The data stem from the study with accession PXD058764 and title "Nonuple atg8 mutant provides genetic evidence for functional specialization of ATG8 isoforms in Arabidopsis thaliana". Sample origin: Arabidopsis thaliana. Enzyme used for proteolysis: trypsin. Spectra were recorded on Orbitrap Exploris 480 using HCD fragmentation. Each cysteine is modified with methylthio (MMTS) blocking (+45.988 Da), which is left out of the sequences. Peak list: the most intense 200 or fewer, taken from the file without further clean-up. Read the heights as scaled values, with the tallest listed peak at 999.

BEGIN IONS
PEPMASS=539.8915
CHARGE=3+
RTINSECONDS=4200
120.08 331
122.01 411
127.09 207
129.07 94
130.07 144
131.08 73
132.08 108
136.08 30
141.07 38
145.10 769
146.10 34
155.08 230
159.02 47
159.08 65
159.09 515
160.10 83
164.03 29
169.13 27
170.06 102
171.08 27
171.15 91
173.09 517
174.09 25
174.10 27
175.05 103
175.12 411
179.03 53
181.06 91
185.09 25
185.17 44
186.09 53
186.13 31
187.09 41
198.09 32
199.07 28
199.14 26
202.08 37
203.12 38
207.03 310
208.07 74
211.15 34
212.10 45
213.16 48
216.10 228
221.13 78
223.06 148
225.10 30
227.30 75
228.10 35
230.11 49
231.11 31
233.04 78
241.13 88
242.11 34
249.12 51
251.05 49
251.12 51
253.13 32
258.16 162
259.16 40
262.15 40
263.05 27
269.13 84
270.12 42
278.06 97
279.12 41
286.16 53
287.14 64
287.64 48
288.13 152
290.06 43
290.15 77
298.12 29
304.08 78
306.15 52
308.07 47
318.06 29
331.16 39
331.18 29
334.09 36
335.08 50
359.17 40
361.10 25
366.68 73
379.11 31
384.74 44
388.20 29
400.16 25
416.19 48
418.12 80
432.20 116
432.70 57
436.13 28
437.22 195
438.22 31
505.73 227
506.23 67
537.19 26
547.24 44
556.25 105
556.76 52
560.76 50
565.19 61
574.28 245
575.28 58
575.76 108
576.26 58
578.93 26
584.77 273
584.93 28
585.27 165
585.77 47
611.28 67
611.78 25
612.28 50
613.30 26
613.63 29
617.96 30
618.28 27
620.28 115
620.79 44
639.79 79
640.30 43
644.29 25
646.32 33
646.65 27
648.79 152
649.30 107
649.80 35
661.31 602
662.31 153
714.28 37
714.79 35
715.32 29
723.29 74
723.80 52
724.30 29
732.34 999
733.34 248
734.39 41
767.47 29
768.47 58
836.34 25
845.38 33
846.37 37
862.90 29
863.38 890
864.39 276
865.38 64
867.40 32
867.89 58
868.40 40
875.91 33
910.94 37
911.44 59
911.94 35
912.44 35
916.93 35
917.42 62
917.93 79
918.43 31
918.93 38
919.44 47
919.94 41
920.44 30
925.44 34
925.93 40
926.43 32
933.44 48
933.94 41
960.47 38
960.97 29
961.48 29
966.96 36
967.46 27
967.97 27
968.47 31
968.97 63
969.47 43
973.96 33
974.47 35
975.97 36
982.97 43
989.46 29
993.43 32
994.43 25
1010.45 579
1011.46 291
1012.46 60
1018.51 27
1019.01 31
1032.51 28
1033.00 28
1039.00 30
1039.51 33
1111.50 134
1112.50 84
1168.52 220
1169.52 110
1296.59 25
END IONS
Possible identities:
1. ATCGAGTFMASHFDR 0.99
Mods: only the fixed ones | Molecular formula: C67H100N20O21S3 | Matched intensity: 66% | Bond coverage: 13 of 14 | Termini: one end was not made by the enzyme
Ion assignments: 732.34: y_6; 863.38: y_7; 145.10: a_2; 661.31: y_5; 1010.45: y_8; 173.09: b_2; 175.12: y_1; 120.08: immonium F; 207.03: CG internal; 1011.46: y_8 M+1; 864.39: y_7 M+1; 584.77: y_10²⁺; 733.34: y_6 M+1; 574.28: y_4; 155.08: b_2-H2O; 505.73: y_8²⁺; 1168.52: y_10; 437.22: y_3; 585.27: y_10²⁺ M+1; 662.31: y_5 M+1; 288.13: GTF-H2O internal; 648.79: y_12²⁺; 223.06: TC-CO internal; 1111.50: y_9; 432.20: y_7²⁺; 620.28: y_11²⁺; 1169.52: y_10 M+1; 575.76: y_10-H2O²⁺; 649.30: y_12²⁺ M+1; 556.25: y_9²⁺; 278.06: CGA internal; 129.07: GA internal; 1112.50: y_9 M+1; 639.79: y_12-H2O²⁺; 221.13: TF-CO internal; 304.08: b_3-H2O; 233.04: TC-H2O internal; 290.15: y_2; 723.29: y_13²⁺; 366.68: y_6²⁺; 131.08: GT-CO internal; 611.28: y_11-H2O²⁺; 506.23: y_8²⁺ M+1; 159.08: GT internal; 287.14: GAGT internal; 1012.46: y_8 M+2; 576.26: y_10-H2O²⁺ M+1; 575.28: y_4 M+1; 432.70: y_7²⁺ M+1; 186.09: GAG internal; 179.03: CG-CO internal; 306.15: GTF internal; 556.76: y_9²⁺ M+1; 723.80: y_13²⁺ M+1; 249.12: TF internal; 251.12: FM-CO internal; 335.08: CGAG internal; 251.05: TC internal; 230.11: AGT internal; 287.64: y_4²⁺; 585.77: y_10²⁺ M+2; 308.07: TCG internal; 212.10: AGT-H2O internal; 547.24: y_9-H2O²⁺; 620.79: y_11²⁺ M+1; 640.30: y_12-H2O²⁺ M+1; 290.06: TCG-H2O internal; 279.12: FM internal; 331.16: y_5²⁺; 141.07: GT-H2O internal; 649.80: y_12²⁺ M+2; 146.10: a_2 M+1; 993.43: y_8-NH3; 231.11: TF-H2O internal; 438.22: y_3 M+1; 379.11: b_4; 225.10: SH internal; 715.32: y_6-NH3; 724.30: y_13²⁺ M+2; 174.10: b_2 M+1; 611.78: y_11-H2O²⁺ M+1; 361.10: b_4-H2O; 1296.59: y_12; 994.43: y_8-NH3 M+1; 400.16: HFD internal